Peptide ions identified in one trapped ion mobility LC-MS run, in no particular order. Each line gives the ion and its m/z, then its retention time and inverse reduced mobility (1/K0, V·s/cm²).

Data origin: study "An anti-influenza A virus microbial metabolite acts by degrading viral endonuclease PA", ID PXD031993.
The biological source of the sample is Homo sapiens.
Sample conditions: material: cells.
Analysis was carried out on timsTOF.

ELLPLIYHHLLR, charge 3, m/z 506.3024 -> 1/K0 0.832, RT 60.8 min
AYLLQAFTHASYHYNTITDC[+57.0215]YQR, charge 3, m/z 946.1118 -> 1/K0 1.082, RT 58.6 min
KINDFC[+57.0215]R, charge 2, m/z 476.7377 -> 1/K0 0.835, RT 9.4 min
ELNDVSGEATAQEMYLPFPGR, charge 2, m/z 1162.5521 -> 1/K0 1.264, RT 68.5 min
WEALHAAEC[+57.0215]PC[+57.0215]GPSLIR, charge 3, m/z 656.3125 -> 1/K0 0.832, RT 46.2 min
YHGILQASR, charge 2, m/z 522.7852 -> 1/K0 0.868, RT 14.1 min
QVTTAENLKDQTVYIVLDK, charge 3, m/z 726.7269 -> 1/K0 1.007, RT 53.6 min
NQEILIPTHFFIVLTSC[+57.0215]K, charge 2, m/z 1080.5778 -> 1/K0 1.264, RT 82.6 min
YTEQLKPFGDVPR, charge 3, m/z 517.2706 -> 1/K0 0.822, RT 36.5 min
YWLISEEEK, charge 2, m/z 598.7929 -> 1/K0 0.945, RT 48.0 min
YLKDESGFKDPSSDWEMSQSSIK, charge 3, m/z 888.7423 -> 1/K0 0.982, RT 40.5 min
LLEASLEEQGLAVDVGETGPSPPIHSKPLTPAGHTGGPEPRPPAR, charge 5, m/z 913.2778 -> 1/K0 1.144, RT 49.3 min
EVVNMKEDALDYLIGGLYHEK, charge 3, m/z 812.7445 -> 1/K0 1.076, RT 76.9 min
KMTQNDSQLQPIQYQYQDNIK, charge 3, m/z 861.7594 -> 1/K0 0.964, RT 37.0 min
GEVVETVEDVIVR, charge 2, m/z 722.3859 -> 1/K0 1.003, RT 60.0 min
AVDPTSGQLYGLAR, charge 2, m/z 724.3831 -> 1/K0 1.007, RT 42.5 min
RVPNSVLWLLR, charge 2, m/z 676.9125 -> 1/K0 0.999, RT 64.3 min
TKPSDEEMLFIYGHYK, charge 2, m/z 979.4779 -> 1/K0 1.182, RT 46.6 min
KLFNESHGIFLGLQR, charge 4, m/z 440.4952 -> 1/K0 0.792, RT 47.6 min
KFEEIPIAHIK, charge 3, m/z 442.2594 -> 1/K0 0.778, RT 33.2 min
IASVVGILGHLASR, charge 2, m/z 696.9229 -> 1/K0 1.082, RT 65.7 min
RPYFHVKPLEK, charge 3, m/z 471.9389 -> 1/K0 0.827, RT 16.4 min
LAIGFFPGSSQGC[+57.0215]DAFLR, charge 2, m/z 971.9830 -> 1/K0 1.172, RT 78.0 min
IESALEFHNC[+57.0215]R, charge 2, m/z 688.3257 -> 1/K0 1.019, RT 22.8 min
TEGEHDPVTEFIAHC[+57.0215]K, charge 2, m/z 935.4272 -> 1/K0 1.130, RT 39.2 min
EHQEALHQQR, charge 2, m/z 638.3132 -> 1/K0 0.953, RT 6.2 min
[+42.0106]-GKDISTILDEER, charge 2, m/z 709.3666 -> 1/K0 1.004, RT 51.3 min
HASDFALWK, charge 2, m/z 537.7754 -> 1/K0 0.867, RT 37.5 min
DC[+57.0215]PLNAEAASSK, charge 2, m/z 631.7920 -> 1/K0 0.941, RT 14.7 min
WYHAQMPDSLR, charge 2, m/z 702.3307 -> 1/K0 0.990, RT 34.8 min
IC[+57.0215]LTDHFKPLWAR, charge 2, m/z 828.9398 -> 1/K0 1.122, RT 53.1 min
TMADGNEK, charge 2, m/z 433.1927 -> 1/K0 0.774, RT 5.7 min
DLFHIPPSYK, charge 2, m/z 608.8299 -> 1/K0 0.922, RT 50.5 min
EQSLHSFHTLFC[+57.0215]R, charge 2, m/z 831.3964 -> 1/K0 1.119, RT 36.7 min
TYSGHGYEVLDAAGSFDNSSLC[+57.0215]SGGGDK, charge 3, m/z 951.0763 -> 1/K0 1.017, RT 49.2 min
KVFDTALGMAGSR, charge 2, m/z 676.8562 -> 1/K0 0.982, RT 33.7 min
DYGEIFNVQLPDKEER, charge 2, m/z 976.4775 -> 1/K0 1.154, RT 58.3 min
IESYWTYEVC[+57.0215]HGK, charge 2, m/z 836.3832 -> 1/K0 1.122, RT 38.3 min
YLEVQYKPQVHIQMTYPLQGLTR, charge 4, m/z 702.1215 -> 1/K0 0.850, RT 63.4 min
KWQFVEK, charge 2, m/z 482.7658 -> 1/K0 0.845, RT 22.1 min
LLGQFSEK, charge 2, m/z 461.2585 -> 1/K0 0.825, RT 27.3 min
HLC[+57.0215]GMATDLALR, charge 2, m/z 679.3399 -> 1/K0 1.004, RT 37.4 min
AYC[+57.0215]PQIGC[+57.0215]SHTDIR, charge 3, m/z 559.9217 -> 1/K0 0.843, RT 21.4 min
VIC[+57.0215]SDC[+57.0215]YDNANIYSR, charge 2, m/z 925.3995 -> 1/K0 1.106, RT 31.2 min
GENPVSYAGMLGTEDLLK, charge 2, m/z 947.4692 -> 1/K0 1.162, RT 58.7 min
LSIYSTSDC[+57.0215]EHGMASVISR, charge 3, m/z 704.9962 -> 1/K0 0.934, RT 44.7 min
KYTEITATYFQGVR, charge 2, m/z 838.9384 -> 1/K0 1.080, RT 42.0 min
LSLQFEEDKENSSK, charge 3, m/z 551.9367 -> 1/K0 0.805, RT 29.1 min
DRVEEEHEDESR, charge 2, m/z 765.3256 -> 1/K0 0.976, RT 6.7 min
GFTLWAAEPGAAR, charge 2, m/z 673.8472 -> 1/K0 0.970, RT 57.7 min
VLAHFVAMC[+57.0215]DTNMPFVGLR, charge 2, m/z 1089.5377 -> 1/K0 1.267, RT 71.1 min
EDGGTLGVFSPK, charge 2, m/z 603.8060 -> 1/K0 0.929, RT 40.7 min
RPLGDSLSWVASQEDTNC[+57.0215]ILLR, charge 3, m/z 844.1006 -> 1/K0 1.009, RT 67.0 min
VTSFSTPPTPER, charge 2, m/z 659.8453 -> 1/K0 0.930, RT 26.6 min
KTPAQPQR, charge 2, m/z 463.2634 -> 1/K0 0.813, RT 5.9 min
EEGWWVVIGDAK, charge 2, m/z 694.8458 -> 1/K0 0.984, RT 72.0 min
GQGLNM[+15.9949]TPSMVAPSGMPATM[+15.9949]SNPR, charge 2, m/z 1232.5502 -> 1/K0 1.302, RT 57.3 min
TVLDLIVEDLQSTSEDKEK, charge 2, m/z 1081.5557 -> 1/K0 1.279, RT 82.9 min
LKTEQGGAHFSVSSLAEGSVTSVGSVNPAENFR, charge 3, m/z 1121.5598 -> 1/K0 1.097, RT 57.0 min
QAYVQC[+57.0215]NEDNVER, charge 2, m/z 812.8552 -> 1/K0 1.031, RT 13.8 min
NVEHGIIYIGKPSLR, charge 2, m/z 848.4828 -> 1/K0 1.156, RT 36.0 min
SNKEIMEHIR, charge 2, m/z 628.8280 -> 1/K0 0.962, RT 10.6 min
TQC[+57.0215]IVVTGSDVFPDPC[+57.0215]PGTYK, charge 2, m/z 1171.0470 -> 1/K0 1.282, RT 58.5 min
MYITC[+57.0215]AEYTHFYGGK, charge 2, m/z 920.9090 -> 1/K0 1.146, RT 44.4 min